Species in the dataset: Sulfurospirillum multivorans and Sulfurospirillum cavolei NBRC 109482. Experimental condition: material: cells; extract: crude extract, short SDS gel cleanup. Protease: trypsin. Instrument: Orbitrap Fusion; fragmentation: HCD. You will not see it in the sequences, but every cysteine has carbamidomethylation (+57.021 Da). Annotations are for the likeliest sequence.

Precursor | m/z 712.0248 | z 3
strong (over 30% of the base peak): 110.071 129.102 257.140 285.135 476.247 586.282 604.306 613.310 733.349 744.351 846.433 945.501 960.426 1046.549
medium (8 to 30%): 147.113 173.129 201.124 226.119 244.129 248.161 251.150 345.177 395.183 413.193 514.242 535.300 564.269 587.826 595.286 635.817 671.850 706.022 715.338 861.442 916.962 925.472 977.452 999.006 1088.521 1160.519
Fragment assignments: 147.113 y1 | 248.161 y2 | 476.247 y5 | 604.306 y6 | 733.349 y7 | 846.433 y8 | 945.501 y9 | 1046.549 y10 | 587.826 y11(2+) | 861.442 y16(2+) | 925.472 y17(2+) | 999.006 y18(2+) | 285.135 b2 | 413.193 b3 | 514.242 b4 | 613.310 b5 | 744.351 b6 | 960.426 b8 | 1088.521 b9 | 595.286 b10(2+) | 129.102 y1-18 | 345.177 y3-17 | 715.338 y7-18 | 916.962 y17-17(2+) | 395.183 b3-18 | 586.282 b10-18(2+) | 635.817 b11-18(2+) | 257.140 a2 | 706.022 p-18(3+) | 173.129 TV-28 internal | 201.124 TV internal | 244.129 DK internal | 110.071 Imm-H
Proposed sequence: HFQTVMTDKTVIEQGGNTK - almost certain, 99%
Modified residues: none | Theoretical neutral mass: 2133.0525 Da | Intensity explained: 91% | Bond coverage: 15 of 18 | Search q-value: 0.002 | Protein match: Periplasmic component of nickel/cobalt ECF transporter, NikK (SMUL_1631, A0AA86AMC1) | Protein positions: 17-35 | Observed mass: 2133.053 Da | Order not fixed by the main ion series: T7-D8, G15-N17